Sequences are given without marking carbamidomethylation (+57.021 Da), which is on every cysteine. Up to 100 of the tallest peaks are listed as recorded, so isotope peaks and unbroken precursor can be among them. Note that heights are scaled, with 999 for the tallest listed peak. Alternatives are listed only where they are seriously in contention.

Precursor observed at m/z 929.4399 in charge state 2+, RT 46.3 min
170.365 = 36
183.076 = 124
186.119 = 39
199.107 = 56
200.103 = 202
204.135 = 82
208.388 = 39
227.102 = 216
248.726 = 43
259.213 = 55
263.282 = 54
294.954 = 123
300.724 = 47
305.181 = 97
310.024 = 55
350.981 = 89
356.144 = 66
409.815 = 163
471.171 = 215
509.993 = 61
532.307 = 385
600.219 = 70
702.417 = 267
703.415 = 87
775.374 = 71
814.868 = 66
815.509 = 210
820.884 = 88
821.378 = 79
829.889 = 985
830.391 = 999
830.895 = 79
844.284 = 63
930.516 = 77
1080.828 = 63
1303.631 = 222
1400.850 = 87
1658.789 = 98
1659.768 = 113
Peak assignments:
y2	204.135
y3	305.181
y6	532.307
y8	702.417
y9	815.509
y13	1303.631
y16	1658.789
y16++	829.889
b2	200.103
y16-H2O++	820.884
b2-NH3	183.076
int PE-CO	199.107
int PE	227.102
int PEE	356.144
int PEED	471.171
int PEEDE	600.219
y8 13C	703.415
y16++ 13C	830.391
y16++ 13C2	830.895
Top candidate: AQPEEDEEDLGIGGLTGK
Estimated confidence: very likely, 90%
Modified residues: none; Formula: C77H124N20O33; Calculated mass: 1856.8640 Da; Precursor mass error: +0.7 ppm; Matched intensity: 76%; Bond coverage: 7 of 17; Source protein: Gamma-tubulin complex component 4 (TUBGCP4, Q9UGJ1); Protein positions: 216-233; Taxon: Homo sapiens; Precursor neutral mass: 1856.865 Da

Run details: The sample analysed here came from Homo sapiens. The spectra were recorded with HCD fragmentation.